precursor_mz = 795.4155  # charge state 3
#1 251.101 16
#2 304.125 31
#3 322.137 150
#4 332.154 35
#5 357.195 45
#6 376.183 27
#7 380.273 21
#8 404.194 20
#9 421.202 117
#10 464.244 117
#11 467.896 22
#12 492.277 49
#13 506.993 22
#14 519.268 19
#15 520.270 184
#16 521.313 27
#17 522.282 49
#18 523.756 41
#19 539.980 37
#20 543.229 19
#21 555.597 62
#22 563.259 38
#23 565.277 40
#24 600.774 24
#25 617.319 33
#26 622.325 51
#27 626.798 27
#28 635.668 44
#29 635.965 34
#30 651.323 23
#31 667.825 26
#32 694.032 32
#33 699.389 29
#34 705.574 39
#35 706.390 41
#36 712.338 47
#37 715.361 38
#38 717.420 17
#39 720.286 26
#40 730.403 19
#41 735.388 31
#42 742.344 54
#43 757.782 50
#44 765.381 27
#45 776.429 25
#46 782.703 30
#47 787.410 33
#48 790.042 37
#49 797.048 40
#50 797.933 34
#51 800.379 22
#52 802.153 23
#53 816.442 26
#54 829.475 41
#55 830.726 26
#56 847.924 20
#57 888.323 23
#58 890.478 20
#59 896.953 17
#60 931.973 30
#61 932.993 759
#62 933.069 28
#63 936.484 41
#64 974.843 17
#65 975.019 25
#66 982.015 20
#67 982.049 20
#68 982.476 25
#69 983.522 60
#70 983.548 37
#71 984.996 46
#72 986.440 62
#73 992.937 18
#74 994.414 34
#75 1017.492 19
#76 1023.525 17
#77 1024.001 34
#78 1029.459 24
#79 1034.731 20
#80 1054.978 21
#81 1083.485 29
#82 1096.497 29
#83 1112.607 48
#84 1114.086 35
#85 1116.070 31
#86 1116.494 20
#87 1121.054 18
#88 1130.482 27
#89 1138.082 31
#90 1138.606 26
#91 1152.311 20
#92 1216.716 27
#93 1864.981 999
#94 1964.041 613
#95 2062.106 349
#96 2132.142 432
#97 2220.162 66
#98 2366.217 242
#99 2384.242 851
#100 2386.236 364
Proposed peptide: YSAVVPVIQYNKSSIDGVPYGK 90%
Chemical formula: C110H170N26O33
Error: -7.4 ppm
Explained intensity: 51%
Backbone bonds with an ion: 7 of 21
Observed mass: 2383.225 Da
Peak labels: 251.101 = b2+, 304.125 = b3-H2O+, 322.137 = b3+, 421.202 = b4+, 464.244 = y4+, 492.277 = a5+, 520.270 = b5+, 617.319 = b6+, 816.442 = b15-H2O++, 829.475 = b8+, 932.993 = y17++, 1023.525 = y19-NH3++, 1864.981 = y17+, 1964.041 = y18+, 2220.162 = b21-H2O+, 2384.242 = p+

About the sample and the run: The proteins underwent trypsin digestion. Instrument = timsTOF Pro; fragmentation = CID.